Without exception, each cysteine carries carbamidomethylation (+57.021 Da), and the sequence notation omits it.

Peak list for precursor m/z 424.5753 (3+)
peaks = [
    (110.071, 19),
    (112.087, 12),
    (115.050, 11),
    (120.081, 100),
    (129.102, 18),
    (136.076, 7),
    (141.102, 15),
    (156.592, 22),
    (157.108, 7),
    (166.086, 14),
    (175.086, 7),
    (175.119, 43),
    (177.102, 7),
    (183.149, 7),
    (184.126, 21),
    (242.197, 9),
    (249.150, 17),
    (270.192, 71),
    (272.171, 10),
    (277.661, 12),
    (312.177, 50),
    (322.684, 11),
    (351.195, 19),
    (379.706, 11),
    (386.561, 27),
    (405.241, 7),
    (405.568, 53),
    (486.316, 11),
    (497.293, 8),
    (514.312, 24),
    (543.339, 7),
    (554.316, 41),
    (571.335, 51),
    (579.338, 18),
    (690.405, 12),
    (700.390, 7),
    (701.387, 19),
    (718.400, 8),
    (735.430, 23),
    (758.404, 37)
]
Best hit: RIPFGFK(gg)HR - very high
Precursor mass error: -0.5 ppm; Explained intensity: 72%; Bond coverage: 7 of 8; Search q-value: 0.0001
Annotation: 110.071 (H immonium), 112.087 (R-NH3 immonium), 120.081 (F immonium), 156.592 (y2++), 157.108 (y1-H2O), 175.119 (y1), 184.126 (b3++), 242.197 (a2), 249.150 (b4-NH3++), 270.192 (b2), 277.661 (y3++), 312.177 (y2), 351.195 (y4++), 379.706 (y5++), 486.316 (a4), 514.312 (b4), 543.339 (a5), 554.316 (y3), 571.335 (b5), 690.405 (a6), 700.390 (b6-H2O), 701.387 (y4), 718.400 (b6), 758.404 (y5)

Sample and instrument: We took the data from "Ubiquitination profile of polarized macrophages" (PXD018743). Organism of origin: Mus musculus. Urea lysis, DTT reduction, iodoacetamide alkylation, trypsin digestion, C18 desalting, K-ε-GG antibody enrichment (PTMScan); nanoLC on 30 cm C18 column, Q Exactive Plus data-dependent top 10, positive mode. Sample conditions: material: macrophages; treatment: vehicle (PBS); extract: K-ε-GG ubiquitin remnant peptide enrichment. Digestion was done with trypsin. MS2 fragmentation method: HCD.